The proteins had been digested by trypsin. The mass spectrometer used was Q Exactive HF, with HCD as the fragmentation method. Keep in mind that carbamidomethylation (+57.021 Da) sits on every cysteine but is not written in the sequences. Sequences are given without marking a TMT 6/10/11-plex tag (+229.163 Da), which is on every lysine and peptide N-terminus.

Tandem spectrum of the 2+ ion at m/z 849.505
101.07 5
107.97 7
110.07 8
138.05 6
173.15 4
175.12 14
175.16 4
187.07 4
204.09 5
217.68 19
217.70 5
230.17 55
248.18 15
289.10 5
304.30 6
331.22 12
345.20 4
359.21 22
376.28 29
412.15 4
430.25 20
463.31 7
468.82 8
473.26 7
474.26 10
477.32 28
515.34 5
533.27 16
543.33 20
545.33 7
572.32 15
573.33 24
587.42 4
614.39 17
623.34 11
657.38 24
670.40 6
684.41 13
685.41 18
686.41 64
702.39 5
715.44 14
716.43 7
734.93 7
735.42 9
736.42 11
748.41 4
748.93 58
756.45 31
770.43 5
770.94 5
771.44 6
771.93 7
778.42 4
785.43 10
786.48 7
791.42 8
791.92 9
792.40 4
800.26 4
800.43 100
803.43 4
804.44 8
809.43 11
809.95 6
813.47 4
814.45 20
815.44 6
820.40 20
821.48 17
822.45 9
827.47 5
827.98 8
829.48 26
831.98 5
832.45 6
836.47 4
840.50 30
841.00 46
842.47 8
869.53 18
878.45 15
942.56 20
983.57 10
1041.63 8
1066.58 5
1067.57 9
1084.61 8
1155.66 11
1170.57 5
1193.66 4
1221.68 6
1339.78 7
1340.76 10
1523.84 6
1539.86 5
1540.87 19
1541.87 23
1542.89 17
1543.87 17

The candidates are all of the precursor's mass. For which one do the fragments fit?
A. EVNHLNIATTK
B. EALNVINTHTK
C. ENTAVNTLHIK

Option B: EALNVINTHTK. Looking at matched b and y ions, we get 8 for A, 19 for B and 5 for C.

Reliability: 99%
Fragment assignments:
| m/z | ion |
|---|---|
| 110.07 | imm. H |
| 230.17 | intact tag |
| 331.22 | a1+ |
| 359.21 | b1+ |
| 376.28 | y1+ |
| 430.25 | b2+ |
| 477.32 | y2+ |
| 515.34 | a3+ |
| 543.33 | b3+ |
| 614.39 | y3+ |
| 657.38 | b4+ |
| 670.40 | y10++ |
| 715.44 | y4+ |
| 756.45 | b5+ |
| 829.48 | y5+ |
| 840.50 | p-H2O++ |
| 841.00 | p-NH3++ |
| 869.53 | b6+ |
| 942.56 | y6+ |
| 983.57 | b7+ |
| 1041.63 | y7+ |
| 1067.57 | b8-NH3+ |
| 1084.61 | b8+ |
| 1155.66 | y8+ |
| 1221.68 | b9+ |
| 1339.78 | y10+ |